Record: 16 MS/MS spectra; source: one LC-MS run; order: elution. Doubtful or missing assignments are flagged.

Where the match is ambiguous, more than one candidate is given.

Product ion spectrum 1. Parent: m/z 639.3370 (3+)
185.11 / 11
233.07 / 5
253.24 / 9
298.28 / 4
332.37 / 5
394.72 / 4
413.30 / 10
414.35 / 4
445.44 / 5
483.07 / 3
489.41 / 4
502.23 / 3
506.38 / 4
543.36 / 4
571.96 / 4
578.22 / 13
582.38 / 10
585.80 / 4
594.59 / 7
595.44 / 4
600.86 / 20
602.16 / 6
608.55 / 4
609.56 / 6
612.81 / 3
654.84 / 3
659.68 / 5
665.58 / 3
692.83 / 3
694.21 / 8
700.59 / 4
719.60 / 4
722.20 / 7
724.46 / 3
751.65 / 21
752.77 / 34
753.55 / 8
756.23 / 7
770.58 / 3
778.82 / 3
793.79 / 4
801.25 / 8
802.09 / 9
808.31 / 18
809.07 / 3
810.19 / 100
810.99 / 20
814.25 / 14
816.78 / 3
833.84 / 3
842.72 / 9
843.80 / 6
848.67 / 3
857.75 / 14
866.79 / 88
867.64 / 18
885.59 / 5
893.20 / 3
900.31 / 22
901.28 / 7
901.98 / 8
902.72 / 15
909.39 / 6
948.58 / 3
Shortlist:
- LAIDGQQ[+0.9840]HHLGGAKKAGDV (tentative, 50%)
- LAIDGQ[+0.9840]QHHLGGAKKAGDV (tentative, 45%)
The doubt is over which residue is modified.
Explained peaks (best match): 185.11 (b_2) | 233.07 (y_2) | 298.28 (b_3) | 413.30 (b_4) | 578.22 (y_17³⁺) | 752.77 (y_15²⁺) | 810.19 (y_16²⁺) | 814.25 (b_16²⁺) | 842.72 (b_17²⁺) | 866.79 (y_17²⁺) | 900.31 (b_18²⁺) | 901.98 (y_18²⁺)

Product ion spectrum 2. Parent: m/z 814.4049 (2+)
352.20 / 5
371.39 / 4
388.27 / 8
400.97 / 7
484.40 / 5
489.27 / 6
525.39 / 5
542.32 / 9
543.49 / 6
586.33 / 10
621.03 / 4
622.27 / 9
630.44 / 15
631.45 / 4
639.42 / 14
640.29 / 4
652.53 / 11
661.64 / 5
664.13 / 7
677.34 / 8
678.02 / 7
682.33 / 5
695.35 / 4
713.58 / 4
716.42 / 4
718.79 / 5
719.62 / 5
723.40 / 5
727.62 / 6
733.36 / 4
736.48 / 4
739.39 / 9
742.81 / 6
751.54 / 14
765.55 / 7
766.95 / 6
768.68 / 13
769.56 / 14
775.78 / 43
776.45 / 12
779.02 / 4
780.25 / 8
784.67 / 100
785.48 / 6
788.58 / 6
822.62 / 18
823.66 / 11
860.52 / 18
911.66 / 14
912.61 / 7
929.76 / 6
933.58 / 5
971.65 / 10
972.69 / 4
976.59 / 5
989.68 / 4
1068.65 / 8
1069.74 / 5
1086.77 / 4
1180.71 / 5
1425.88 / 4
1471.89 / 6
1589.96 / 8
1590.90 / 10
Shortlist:
- C[+57.0215]KVHNEGLPAPIVR + a calcium ion in place of two protons (+37.947 Da) (site open) (good, 90%)
Explained peaks: 371.39 (b_3-NH3) | 388.27 (b_3) | 484.40 (y_4) | 525.39 (b_4) | 621.03 (y_11²⁺) | 622.27 (b_5-NH3) | 639.42 (b_5) | 640.29 (b_5 isotope) | 652.53 (y_6) | 765.55 (y_7) | 822.62 (y_8) | 823.66 (y_8 isotope) | 971.65 (y_9-H2O) | 976.59 (b_8) | 989.68 (y_9) | 1425.88 (a_13)

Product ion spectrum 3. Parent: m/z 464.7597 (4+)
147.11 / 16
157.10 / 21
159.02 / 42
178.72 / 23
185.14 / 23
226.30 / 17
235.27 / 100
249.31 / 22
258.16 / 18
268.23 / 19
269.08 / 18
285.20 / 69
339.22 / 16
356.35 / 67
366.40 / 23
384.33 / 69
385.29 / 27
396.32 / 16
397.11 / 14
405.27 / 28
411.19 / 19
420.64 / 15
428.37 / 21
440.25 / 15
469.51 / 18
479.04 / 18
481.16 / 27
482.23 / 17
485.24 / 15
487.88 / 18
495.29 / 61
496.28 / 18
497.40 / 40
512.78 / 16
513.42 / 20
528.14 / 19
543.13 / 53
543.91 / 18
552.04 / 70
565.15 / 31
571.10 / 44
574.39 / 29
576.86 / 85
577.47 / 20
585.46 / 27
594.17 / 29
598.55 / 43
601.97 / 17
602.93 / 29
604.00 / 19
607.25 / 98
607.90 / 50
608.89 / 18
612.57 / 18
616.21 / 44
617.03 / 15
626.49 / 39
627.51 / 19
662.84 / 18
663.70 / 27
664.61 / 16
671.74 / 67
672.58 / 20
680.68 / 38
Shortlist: none found

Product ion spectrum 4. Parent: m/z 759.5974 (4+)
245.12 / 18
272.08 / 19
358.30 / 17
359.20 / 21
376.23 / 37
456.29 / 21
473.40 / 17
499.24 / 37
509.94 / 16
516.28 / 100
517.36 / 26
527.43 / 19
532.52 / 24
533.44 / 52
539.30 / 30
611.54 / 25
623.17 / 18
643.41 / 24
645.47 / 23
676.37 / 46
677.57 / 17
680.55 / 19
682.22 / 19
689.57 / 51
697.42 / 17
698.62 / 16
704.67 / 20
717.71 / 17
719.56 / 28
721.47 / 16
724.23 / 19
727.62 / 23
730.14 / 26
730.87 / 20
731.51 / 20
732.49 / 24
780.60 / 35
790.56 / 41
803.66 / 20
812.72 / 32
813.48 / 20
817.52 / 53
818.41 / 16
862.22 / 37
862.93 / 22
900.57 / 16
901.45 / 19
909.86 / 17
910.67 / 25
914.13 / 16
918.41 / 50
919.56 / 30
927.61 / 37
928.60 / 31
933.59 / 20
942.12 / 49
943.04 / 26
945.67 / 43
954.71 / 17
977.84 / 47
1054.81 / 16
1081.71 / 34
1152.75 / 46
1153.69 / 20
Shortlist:
- SSWQRGDTYAC[+57.0215]VVM[+15.9949]HEALHNHYTQK with an M+1 precursor (good, 90%)
- SSWQRGDTYAC[+57.0215]VVM[+15.9949]HEALHN[+0.9840]HYTQK (speculative, 5%)
The extra dalton could be deamidation or an isotope peak.
Explained peaks (best match): 358.30 (y_3-H2O) | 376.23 (y_3) | 539.30 (y_4) | 645.47 (b_5) | 676.37 (y_5) | 677.57 (y_5 isotope) | 689.57 (y_11²⁺) | 790.56 (y_6) | 812.72 (y_13²⁺) | 817.52 (b_7) | 818.41 (b_7 isotope) | 862.22 (y_14²⁺) | 900.57 (b_8-H2O) | 901.45 (b_8-NH3) | 918.41 (b_8) | 919.56 (b_8 isotope) | 927.61 (y_7) | 942.12 (y_15²⁺) | 977.84 (y_16²⁺) | 1054.81 (b_18²⁺) | 1081.71 (b_9) | 1152.75 (b_10) | 1153.69 (b_10 isotope)

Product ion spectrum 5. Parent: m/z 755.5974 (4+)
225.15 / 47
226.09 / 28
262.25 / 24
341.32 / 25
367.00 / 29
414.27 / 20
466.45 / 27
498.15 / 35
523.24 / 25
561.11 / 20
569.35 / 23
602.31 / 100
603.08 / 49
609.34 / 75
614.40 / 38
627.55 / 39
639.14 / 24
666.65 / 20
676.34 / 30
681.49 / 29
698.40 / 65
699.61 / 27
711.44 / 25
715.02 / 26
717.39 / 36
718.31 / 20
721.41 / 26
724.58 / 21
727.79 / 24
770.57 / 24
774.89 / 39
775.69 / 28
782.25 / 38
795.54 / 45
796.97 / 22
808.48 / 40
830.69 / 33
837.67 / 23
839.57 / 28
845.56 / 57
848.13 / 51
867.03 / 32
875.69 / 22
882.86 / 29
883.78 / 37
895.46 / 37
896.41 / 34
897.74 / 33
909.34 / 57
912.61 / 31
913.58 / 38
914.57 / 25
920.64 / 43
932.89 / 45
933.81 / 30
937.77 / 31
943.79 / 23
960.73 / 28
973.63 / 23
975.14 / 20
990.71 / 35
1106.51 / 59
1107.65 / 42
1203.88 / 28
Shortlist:
- SHC[+57.0215]IAEVDKDAVPENLPPLTADFAEDK plus a calcium ion in place of two protons (+37.947 Da), site not determined (good, 90%)
Explained peaks: 225.15 (b_2) | 262.25 (y_2) | 498.15 (b_4) | 569.35 (b_5) | 609.34 (y_5) | 698.40 (b_6) | 724.58 (y_6) | 774.89 (y_21³⁺) | 795.54 (y_7 or b_14²⁺) | 848.13 (y_15²⁺) | 897.74 (y_16²⁺) | 909.34 (b_16²⁺) | 912.61 (b_8) | 932.89 (y_17²⁺ or y_25³⁺) | 990.71 (y_18²⁺) | 1106.51 (y_10) | 1107.65 (y_10 isotope) | 1203.88 (y_11)

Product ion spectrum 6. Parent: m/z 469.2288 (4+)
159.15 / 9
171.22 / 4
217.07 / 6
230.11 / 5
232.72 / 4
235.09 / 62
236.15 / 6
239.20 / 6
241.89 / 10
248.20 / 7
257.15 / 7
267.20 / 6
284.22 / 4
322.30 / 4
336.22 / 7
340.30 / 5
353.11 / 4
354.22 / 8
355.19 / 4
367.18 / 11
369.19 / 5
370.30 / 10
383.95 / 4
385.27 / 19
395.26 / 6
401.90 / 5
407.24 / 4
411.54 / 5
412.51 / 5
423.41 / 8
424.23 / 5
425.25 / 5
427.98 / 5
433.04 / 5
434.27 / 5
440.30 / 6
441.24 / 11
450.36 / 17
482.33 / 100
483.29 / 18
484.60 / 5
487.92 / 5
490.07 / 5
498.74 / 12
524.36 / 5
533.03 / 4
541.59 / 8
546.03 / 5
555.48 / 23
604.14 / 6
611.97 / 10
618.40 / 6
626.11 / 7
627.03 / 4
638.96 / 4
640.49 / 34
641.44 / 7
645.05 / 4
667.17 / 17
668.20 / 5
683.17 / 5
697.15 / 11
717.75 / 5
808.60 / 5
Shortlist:
- LGAQATWTELPWPHTK with a calcium ion in place of two protons (+37.947 Da); the site is not settled (good, 90%)
Explained peaks: 159.15 (Imm-W) | 171.22 (b_2) | 241.89 (y_4²⁺) | 248.20 (y_2) | 367.18 (y_3-H2O) | 370.30 (b_4) | 385.27 (y_3) | 441.24 (b_5) | 482.33 (y_4) | 483.29 (y_4 isotope) | 498.74 (b_9²⁺) | 524.36 (b_6-H2O) | 555.48 (b_10²⁺) | 667.17 (y_10²⁺) | 697.15 (b_12²⁺)

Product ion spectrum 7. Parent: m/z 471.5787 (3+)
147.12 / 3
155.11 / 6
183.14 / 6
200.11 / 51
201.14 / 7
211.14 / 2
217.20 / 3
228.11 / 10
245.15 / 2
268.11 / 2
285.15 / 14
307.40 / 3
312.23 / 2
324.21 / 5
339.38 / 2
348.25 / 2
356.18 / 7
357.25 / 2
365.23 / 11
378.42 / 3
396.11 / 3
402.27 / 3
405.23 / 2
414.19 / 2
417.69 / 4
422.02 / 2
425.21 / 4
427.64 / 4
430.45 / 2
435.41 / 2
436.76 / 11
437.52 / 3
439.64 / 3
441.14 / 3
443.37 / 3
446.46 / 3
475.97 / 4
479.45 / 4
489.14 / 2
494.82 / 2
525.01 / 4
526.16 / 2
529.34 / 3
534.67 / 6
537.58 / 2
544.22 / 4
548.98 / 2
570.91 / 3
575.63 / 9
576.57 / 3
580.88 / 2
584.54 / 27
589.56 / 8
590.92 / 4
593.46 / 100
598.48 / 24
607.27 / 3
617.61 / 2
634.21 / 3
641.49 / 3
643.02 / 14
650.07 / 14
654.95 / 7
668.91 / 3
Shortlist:
- NIVEILRGDFAK with a calcium ion in place of two protons (+37.947 Da) (unlocalised) (good, 90%)
Explained peaks: 147.12 (y_1) | 200.11 (a_2 or y_2-H2O) | 228.11 (b_2) | 285.15 (b_5²⁺) | 365.23 (y_3) | 584.54 (y_10-H2O²⁺) | 593.46 (y_10²⁺) | 598.48 (b_10²⁺) | 650.07 (y_11²⁺)

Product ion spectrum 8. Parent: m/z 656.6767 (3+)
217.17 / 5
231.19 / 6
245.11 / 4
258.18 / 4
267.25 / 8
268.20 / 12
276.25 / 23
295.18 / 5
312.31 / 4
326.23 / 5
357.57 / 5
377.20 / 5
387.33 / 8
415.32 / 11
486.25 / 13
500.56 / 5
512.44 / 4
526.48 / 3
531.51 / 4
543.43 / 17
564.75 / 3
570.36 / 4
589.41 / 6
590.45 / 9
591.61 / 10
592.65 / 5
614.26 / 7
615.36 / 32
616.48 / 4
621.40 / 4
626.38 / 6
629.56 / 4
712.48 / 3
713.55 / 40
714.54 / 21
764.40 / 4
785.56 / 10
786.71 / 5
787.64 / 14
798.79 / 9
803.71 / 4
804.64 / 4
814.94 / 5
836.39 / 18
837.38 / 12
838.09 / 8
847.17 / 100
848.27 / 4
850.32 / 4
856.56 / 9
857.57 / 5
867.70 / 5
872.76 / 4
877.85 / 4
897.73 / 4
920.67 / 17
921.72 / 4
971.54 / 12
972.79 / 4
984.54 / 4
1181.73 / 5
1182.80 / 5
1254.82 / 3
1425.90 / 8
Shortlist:
- KFPGIPFPLDAAVE[+14.0157]C[+57.0215]HR (fair, 80%)
- KFPGIPFPLDAAVEC[+57.0215]HR[+14.0157] (speculative, 10%)
The doubt is over which residue is modified.
Explained peaks (best match): 276.25 (b_2) | 312.31 (y_2) | 486.25 (y_8²⁺) | 526.48 (b_5-NH3) | 543.43 (b_5) | 591.61 (y_10²⁺) | 615.36 (y_4) | 616.48 (y_4 isotope) | 713.55 (y_12²⁺) | 785.56 (y_6) | 786.71 (y_6 isotope) | 787.64 (b_7) | 798.79 (y_14²⁺) | 838.09 (y_15-H2O²⁺) | 847.17 (y_15²⁺) | 856.56 (y_7) | 857.57 (y_7 isotope) | 897.73 (b_16²⁺) | 920.67 (y_16²⁺) | 971.54 (y_8) | 1181.73 (y_10) | 1254.82 (b_12) | 1425.90 (y_12)

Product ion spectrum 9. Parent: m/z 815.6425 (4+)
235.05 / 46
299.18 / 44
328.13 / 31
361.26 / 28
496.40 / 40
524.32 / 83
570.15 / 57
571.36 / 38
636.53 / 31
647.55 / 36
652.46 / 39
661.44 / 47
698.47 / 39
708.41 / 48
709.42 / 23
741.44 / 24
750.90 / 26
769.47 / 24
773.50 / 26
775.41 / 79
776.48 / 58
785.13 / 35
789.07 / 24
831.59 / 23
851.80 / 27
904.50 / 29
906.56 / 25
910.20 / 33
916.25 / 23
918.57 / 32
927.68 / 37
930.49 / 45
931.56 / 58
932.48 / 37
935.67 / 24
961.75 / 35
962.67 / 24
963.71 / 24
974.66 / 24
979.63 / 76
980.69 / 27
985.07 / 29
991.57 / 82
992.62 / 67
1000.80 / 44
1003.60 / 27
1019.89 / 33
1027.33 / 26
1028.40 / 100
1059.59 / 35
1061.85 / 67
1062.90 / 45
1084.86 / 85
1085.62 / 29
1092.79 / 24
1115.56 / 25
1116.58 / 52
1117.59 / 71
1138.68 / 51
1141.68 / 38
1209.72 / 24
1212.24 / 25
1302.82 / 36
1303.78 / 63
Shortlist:
- C[+71.0371]SPHLVLSALLSDNHGATYAFSENHYWR (fair, 70%)
Explained peaks: 361.26 (y_2) | 496.40 (b_4) | 524.32 (y_3) | 661.44 (y_4) | 708.41 (b_6) | 709.42 (b_6 isotope) | 775.41 (y_5) | 785.13 (y_20³⁺) | 851.80 (y_22³⁺) | 904.50 (y_6) | 935.67 (b_18-H2O²⁺) | 974.66 (y_7-NH3) | 979.63 (b_9) | 980.69 (b_9 isotope) | 991.57 (y_7) | 992.62 (y_7 isotope) | 1028.40 (y_17²⁺) | 1061.85 (b_20²⁺) | 1084.86 (y_18²⁺) | 1092.79 (b_10) | 1138.68 (y_8) | 1209.72 (y_9)

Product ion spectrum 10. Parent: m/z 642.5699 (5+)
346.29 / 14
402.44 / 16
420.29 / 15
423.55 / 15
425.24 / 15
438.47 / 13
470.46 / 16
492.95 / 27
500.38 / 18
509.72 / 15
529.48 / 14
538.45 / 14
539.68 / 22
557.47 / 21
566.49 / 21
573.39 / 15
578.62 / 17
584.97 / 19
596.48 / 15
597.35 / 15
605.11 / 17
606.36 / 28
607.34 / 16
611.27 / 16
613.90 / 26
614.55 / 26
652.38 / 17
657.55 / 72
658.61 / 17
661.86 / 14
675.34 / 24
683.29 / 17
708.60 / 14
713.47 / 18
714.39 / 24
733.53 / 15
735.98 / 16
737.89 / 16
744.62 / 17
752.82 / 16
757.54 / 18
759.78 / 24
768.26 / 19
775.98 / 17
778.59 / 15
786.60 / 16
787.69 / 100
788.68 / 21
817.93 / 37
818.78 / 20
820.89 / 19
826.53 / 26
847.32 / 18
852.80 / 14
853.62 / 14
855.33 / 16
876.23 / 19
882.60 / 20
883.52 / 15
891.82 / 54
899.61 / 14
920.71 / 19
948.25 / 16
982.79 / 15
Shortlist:
- VFTVDHKLLPVGQTVFISIETPDGVLVKR with an M+1 precursor (firm, 99%)
Explained peaks: 402.44 (y_3) | 614.55 (y_5) | 657.55 (y_12²⁺) | 786.60 (y_7) | 787.69 (y_14²⁺) | 817.93 (b_15²⁺) | 891.82 (b_16²⁺) | 948.25 (b_17²⁺)

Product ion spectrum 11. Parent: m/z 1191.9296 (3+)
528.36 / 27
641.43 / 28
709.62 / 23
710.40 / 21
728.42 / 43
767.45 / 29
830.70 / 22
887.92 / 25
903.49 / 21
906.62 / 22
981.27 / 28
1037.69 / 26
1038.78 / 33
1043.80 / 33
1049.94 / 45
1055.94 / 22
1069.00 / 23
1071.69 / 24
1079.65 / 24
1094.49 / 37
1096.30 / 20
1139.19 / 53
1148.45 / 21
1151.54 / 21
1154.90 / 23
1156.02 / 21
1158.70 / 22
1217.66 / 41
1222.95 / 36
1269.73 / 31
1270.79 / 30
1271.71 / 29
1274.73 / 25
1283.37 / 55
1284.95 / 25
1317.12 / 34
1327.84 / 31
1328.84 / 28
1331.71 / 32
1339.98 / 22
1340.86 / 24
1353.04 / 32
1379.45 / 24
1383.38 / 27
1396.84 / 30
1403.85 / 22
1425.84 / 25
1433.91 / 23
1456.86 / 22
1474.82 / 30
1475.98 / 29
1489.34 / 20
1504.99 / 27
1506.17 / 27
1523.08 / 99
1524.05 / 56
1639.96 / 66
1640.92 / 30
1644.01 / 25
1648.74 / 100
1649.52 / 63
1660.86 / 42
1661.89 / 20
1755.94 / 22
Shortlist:
- EGFGHLSPTGNTEFWLGNEKIHLISTQSTIPY (good, 90%)
Explained peaks: 528.36 (b_5) | 641.43 (b_6) | 728.42 (b_7) | 1037.69 (b_19²⁺) | 1079.65 (b_11-H2O) | 1217.66 (b_22-H2O²⁺) | 1283.37 (b_23²⁺) | 1327.84 (b_13) | 1328.84 (b_13 isotope) | 1339.98 (b_24²⁺) | 1383.38 (b_25²⁺) | 1433.91 (b_26²⁺) | 1456.86 (b_14-H2O) | 1474.82 (b_14) | 1475.98 (b_14 isotope) | 1648.74 (b_30²⁺) | 1660.86 (b_15) | 1661.89 (b_15 isotope) | 1755.94 (b_16-H2O)

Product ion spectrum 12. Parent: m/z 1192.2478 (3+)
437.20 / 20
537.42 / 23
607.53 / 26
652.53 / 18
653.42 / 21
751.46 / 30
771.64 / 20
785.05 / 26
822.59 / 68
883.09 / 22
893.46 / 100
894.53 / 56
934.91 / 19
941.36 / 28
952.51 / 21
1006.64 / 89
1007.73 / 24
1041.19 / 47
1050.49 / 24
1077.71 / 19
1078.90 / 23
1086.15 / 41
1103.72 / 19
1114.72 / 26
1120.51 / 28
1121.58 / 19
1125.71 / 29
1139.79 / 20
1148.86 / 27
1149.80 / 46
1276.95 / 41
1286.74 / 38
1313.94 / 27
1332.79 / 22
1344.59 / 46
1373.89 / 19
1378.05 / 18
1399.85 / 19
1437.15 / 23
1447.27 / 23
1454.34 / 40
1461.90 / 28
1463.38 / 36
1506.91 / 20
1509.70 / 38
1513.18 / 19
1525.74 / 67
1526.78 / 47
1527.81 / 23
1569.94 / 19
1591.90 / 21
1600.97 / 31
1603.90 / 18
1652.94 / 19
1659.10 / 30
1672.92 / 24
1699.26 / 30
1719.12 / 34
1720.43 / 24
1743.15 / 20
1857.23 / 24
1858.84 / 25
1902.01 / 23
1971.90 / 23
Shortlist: unknown

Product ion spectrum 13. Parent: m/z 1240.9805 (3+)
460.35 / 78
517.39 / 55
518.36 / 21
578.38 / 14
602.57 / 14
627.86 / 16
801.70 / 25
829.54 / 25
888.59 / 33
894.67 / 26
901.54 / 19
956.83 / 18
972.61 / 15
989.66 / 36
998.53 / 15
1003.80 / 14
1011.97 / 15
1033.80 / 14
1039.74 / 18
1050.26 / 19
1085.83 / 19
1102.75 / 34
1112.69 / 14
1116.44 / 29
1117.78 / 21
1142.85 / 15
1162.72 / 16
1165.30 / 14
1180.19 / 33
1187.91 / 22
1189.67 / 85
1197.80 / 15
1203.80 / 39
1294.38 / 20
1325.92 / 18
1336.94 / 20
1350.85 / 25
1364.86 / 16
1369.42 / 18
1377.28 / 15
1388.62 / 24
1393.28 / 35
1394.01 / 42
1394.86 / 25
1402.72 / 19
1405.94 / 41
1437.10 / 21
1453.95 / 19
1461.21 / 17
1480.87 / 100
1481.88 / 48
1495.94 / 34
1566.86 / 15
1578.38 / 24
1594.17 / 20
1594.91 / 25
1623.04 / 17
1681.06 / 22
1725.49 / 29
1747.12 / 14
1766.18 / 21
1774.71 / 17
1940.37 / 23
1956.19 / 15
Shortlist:
- LQESGPSLVKPSQTLSLTC[+71.0371]TVSGFSLTSNAVGWVR (speculative, 35%)
Explained peaks: 460.35 (y_3) | 517.39 (y_4) | 518.36 (y_4 isotope) | 801.70 (y_7) | 888.59 (y_8) | 972.61 (y_9-NH3) | 989.66 (y_9) | 1039.74 (b_10) | 1102.75 (y_10) | 1117.78 (y_32³⁺) | 1189.67 (y_11) | 1336.94 (y_12) | 1394.01 (y_13) | 1394.86 (y_13 isotope) | 1405.94 (y_26²⁺) | 1461.21 (b_28²⁺) | 1480.87 (y_14) | 1481.88 (y_14 isotope) | 1594.17 (b_31-H2O²⁺) | 1681.06 (y_16) | 1766.18 (b_17) | 1956.19 (y_18)

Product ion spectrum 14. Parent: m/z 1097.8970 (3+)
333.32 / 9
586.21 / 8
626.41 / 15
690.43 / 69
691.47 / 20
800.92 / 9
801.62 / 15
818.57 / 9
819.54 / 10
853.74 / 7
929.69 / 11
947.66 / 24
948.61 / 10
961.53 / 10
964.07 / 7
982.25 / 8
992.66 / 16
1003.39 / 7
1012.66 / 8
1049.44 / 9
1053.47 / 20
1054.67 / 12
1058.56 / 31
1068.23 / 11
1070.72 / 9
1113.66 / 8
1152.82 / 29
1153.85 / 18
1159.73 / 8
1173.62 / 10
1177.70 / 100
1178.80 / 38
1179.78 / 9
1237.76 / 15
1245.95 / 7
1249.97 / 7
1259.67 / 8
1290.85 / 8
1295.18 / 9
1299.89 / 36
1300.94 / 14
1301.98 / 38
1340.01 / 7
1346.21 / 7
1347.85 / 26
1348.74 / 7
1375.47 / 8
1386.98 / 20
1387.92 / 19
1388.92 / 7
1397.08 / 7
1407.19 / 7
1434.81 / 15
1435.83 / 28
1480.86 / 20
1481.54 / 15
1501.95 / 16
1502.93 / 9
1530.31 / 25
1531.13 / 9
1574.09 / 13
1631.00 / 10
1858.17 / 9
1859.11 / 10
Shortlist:
- TVLGELGINRVFSN[+0.9840]GADLSGITEEQPLM[+15.9949]VSK (fair, 70%)
- TVLGELGIN[+0.9840]RVFSNGADLSGITEEQPLM[+15.9949]VSK (speculative, 10%)
The doubt is over which residue is modified.
Explained peaks (best match): 333.32 (y_3) | 690.43 (y_6) | 691.47 (y_6 isotope) | 801.62 (y_7-NH3) | 818.57 (y_7) | 929.69 (b_18²⁺ or y_8-H2O) | 947.66 (y_8) | 948.61 (y_8 isotope) | 964.07 (b_19-H2O²⁺) | 992.66 (b_20-H2O²⁺) | 1070.72 (y_20²⁺) | 1152.82 (b_11) | 1153.85 (b_11 isotope) | 1159.73 (y_10-H2O) | 1177.70 (y_10) | 1178.80 (y_10 isotope) | 1237.76 (b_24²⁺) | 1290.85 (y_11) | 1299.89 (b_12) | 1300.94 (b_12 isotope) | 1301.98 (b_25²⁺) | 1347.85 (y_12) | 1348.74 (y_12 isotope) | 1386.98 (b_13) | 1387.92 (b_13 isotope) | 1397.08 (y_26²⁺) | 1407.19 (b_27²⁺) | 1434.81 (y_13) | 1501.95 (b_14) | 1502.93 (b_14 isotope) | 1858.17 (b_18) | 1859.11 (b_18 isotope)

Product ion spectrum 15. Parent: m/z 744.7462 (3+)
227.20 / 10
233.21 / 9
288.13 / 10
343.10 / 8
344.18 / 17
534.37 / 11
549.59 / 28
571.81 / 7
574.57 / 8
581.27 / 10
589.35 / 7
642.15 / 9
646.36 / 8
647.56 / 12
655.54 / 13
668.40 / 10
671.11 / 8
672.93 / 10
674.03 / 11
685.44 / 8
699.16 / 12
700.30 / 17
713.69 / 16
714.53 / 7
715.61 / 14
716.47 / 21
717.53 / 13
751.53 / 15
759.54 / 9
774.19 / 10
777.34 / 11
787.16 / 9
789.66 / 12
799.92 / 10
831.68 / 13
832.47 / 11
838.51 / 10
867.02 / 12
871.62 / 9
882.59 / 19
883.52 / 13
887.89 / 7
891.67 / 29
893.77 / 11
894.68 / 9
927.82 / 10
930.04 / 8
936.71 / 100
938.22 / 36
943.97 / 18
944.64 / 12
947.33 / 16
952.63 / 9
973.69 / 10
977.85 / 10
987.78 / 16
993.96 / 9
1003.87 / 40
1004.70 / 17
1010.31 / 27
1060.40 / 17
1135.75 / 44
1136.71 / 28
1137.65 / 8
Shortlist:
- ILIEWLETDARDLPVVSKL, carrying a sodium ion in place of a proton (+21.982 Da) at an undetermined site (good, 90%)
Explained peaks: 227.20 (b_2) | 343.10 (y_9³⁺) | 549.59 (y_10²⁺) | 655.54 (b_5) | 668.40 (y_12²⁺) | 789.66 (y_14²⁺) | 882.59 (y_15²⁺) | 938.22 (y_16-H2O²⁺) | 947.33 (y_16²⁺) | 1003.87 (y_17²⁺) | 1060.40 (y_18²⁺) | 1135.75 (b_9) | 1136.71 (b_9 isotope)

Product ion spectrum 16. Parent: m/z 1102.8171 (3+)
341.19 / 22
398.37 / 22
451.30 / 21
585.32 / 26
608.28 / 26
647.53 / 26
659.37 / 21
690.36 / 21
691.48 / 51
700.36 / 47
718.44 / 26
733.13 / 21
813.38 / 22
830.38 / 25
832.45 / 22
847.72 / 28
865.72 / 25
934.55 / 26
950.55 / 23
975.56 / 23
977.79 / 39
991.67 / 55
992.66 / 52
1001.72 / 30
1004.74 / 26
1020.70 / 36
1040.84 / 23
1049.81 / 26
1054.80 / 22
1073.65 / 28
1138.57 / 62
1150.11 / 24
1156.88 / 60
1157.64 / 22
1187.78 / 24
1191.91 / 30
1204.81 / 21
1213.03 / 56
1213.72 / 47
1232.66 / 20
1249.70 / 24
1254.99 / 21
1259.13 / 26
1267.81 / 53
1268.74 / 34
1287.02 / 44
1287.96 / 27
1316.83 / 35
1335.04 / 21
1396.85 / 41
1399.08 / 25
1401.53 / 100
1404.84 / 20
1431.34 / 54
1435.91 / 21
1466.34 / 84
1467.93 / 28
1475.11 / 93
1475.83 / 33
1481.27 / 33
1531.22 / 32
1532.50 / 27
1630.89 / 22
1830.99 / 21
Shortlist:
- SGTIFDNFLITNDEAYAEEFGNETWGVTK and a calcium ion in place of two protons (+37.947 Da), position not fixed by the fragments (good, 90%)
Explained peaks: 341.19 (b_4-H2O) | 691.48 (y_6) | 718.44 (b_7-NH3) | 934.55 (y_8) | 991.67 (y_9) | 1020.70 (b_18²⁺) | 1049.81 (y_18²⁺) | 1138.57 (y_10) | 1156.88 (y_20²⁺) | 1213.03 (y_21²⁺) | 1249.70 (y_11-H2O) | 1267.81 (y_11) | 1268.74 (y_11 isotope) | 1287.02 (y_22²⁺) | 1396.85 (y_12) | 1401.53 (y_24²⁺) | 1467.93 (y_13) | 1475.11 (y_25²⁺) | 1531.22 (y_26²⁺) | 1630.89 (y_14)

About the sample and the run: The sample was prepared from Ovis aries. Conditions of this sample: strain: Ile-de-France; material: granulosa cells from preovulatory follicles; fraction: gel band 2. enzyme=trypsin. For these measurements the instrument was LTQ Orbitrap Velos. Fragments were measured at unit resolution, so match them within 0.5 m/z.